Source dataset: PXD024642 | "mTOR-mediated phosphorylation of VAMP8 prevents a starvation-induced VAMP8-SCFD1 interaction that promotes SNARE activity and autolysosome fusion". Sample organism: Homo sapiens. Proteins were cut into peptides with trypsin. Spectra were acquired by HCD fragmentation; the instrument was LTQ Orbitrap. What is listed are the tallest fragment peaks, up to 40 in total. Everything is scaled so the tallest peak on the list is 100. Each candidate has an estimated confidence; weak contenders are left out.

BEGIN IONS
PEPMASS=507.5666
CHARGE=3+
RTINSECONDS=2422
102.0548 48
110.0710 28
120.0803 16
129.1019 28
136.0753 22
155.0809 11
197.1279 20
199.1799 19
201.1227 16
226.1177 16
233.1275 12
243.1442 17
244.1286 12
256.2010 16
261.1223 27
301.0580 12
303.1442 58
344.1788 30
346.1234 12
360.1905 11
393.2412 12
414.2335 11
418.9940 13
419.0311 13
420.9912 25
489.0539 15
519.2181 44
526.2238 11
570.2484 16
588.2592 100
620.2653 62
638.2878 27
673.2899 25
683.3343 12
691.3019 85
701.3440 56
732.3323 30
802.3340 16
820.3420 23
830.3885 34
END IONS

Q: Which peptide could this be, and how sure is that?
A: NKTEDLEATSEHF (99%)

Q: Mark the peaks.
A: y2 +HF 303.1442; y4 +SE 519.2181; y5 +T 620.2653; y6 +A 691.3019; y7 +E 820.3420; b2 +NK 243.1442; b5 +TED 588.2592; b6 +L 701.3440; b7 +E 830.3885; y6-H2O 673.2899; y7-H2O 802.3340; b2-NH3 226.1177; b5-H2O 570.2484; b6-H2O 683.3343; TED internal 346.1234; imm. E 102.0548; imm. H 110.0710; imm. F 120.0803

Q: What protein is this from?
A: Vesicle-associated membrane protein 8 (VAMP8, Q9BV40), residues 46 to 58.